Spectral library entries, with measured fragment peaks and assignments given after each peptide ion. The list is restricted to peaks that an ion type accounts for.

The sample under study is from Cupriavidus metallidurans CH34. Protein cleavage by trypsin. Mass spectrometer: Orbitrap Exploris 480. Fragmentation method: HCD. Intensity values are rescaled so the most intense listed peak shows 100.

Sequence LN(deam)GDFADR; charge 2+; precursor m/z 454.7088
112.087[8.4] (imm. R-NH3)
120.081[17.4] (imm. F)
175.119[64.4] (y(1))
201.123[8.4] (a(2))
229.119[10.5] (b(2))
273.119[7.5] (y(2)-NH3)
288.084[8.0] (int N(deam)GD)
361.183[12.2] (y(3))
508.251[45.8] (y(4))
623.284[8.1] (y(5))
680.299[43.8] (y(6))
795.326[100.0] (y(7))
ID confidence: secure, 99%

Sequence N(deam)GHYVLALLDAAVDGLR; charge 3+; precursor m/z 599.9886
175.119[49.9] (y(1))
185.131[23.8] (int LA)
345.225[55.1] (y(3))
460.253[25.4] (y(4))
473.177[23.4] (b(4))
559.320[66.3] (y(5))
572.249[28.0] (b(5))
630.353[38.1] (y(6))
685.329[30.1] (b(6))
701.397[70.8] (y(7))
756.369[100.0] (b(7))
816.420[91.7] (y(8))
869.460[39.8] (b(8))
ID confidence: probable, 95%

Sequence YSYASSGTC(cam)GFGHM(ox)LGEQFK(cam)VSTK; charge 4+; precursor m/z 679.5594
207.112[37.9] (int YA-CO)
223.107[100.0] (a(2))
233.092[10.7] (b(2)-H2O)
235.107[22.1] (int YA)
248.160[6.3] (y(2))
251.102[53.8] (b(2))
322.140[12.8] (int SYA)
335.193[26.7] (y(3))
396.156[23.5] (b(3)-H2O)
434.261[17.3] (y(4))
619.379[10.7] (y(5))
766.448[13.7] (y(6))
767.888[7.7] (y(13)(2+))
837.938[10.0] (y(15)-CH4SO(2+))
869.933[20.6] (y(15)(2+))
894.503[7.3] (y(7))
917.950[9.2] (y(16)-CH4SO(2+))
918.444[11.6] (y(16)-CH4SO(2+) iso1)
949.949[13.2] (y(16)(2+))
996.986[9.3] (y(18)-CH4SO(2+))
1028.979[8.2] (y(18)(2+))
1029.478[11.7] (y(18)(2+) iso1)
1072.499[7.0] (y(19)(2+))
1080.565[16.5] (y(9))
1084.010[6.2] (y(20)-CH4SO(2+))
1116.015[8.2] (y(20)(2+))
1193.641[11.5] (y(10))
1276.687[6.2] (y(11)-CH4SO)
ID confidence: probable, 85%